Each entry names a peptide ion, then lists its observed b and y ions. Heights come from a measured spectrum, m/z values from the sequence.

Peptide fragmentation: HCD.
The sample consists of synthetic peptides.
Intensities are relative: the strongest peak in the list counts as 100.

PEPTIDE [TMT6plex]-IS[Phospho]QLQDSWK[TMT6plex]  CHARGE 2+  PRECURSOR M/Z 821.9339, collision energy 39
649.387:100 y3
376.276:95 y1
343.254:72 b1
562.355:36 y2
764.414:36 y4
892.473:19 y5
1005.557:12 y6
1133.615:5 y7
510.253:2 b2
638.311:2 b3
751.395:2 b4
994.481:2 b6

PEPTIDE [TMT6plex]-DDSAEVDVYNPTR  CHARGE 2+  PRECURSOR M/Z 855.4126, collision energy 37
749.394:100 y6
961.431:100 b7
460.224:65 b2
747.336:54 b5
175.119:35 y1
1250.601:31 y11
846.404:30 b6
373.219:29 y3
345.197:28 b1
1060.500:28 b8
618.293:22 b4
547.256:19 b3
963.489:16 y8
1365.628:16 y12
864.421:12 y7
487.262:10 y4
650.326:10 y5
1337.606:10 b10
1223.563:9 b9
1163.569:8 y10
1092.532:7 y9
276.167:2 y2

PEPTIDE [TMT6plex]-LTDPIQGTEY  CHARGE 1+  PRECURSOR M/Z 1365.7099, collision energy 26
559.329:100 b3
897.524:34 b6
1184.636:29 b9
769.466:28 b5
807.388:16 y7
1055.593:15 b8
954.546:11 b7
444.302:6 b2
343.254:4 b1
597.251:3 y5
656.382:3 b4
922.415:2 y8
1023.463:2 y9

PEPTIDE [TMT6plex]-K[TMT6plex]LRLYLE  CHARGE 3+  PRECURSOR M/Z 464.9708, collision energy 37
148.060:100 y1
566.884:71 b5++
261.145:45 y2
428.810:39 b3++
350.760:32 b2++
294.218:29 b1++
485.352:23 b4++
623.426:13 b6++
806.477:13 y6
587.428:3 b1
693.393:3 y5

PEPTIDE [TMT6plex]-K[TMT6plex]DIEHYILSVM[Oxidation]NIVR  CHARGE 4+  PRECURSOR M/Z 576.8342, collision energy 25
453.268:100 b7+++
541.324:94 b5++
415.573:91 b6+++
622.856:71 b6++
834.450:67 y7
947.534:66 y8
490.962:60 b8+++
679.398:40 b7++
648.350:35 y5
519.973:23 b9+++
361.218:22 b5+++
747.418:20 y6
735.940:19 b8++
474.271:17 y8++
501.314:13 y4
1060.618:13 y9
472.794:10 b4++
602.008:10 b11+++
374.213:9 y6++
417.729:8 y7++
175.119:7 y1
274.187:7 y2
779.456:7 b9++
640.022:6 b12+++
677.716:6 b13+++
324.679:5 y5++
530.813:5 y9++
552.996:4 b10+++
351.731:3 b2++
387.271:3 y3
612.344:3 y10++
801.937:2 y13++
828.990:2 b10++
408.273:1 b3++
959.529:1 b12++
1223.682:1 y10

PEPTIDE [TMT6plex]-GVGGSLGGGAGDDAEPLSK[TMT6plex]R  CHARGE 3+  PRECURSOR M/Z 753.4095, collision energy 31
415.276:100 y5++
515.316:97 y7++
572.830:52 y8++
587.335:36 b5
700.419:26 b6
175.119:23 y1
287.192:20 b1
386.260:19 b2
757.441:15 b7
500.303:12 b4
443.282:10 b3
479.798:7 y6++
658.854:7 y10++
722.883:6 y12++
751.394:6 y13++
619.409:5 y3
694.373:5 y11++
310.208:4 y3++
266.692:3 y2++
630.343:3 y9++
532.377:2 y2
366.750:1 y4++

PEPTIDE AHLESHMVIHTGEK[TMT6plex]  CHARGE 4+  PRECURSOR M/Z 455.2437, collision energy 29
562.340:100 y3
209.103:92 b2
537.291:70 y12+++
338.164:50 b6++
376.276:44 y1
663.387:42 y4
505.318:35 y2
572.323:34 y8++
400.727:28 y5++
456.582:28 y10+++
332.197:27 y4++
506.803:27 y7++
453.219:26 b8++
403.684:22 b7++
385.862:21 b10+++
457.269:19 y6++
675.321:15 b6
1018.514:13 b9
322.187:12 b3
427.571:11 y9+++
684.369:11 y10++
499.596:10 y11+++
640.853:10 y9++
578.290:9 b10++
800.446:9 y5
748.890:8 y11++
509.761:7 b9++
905.430:7 b8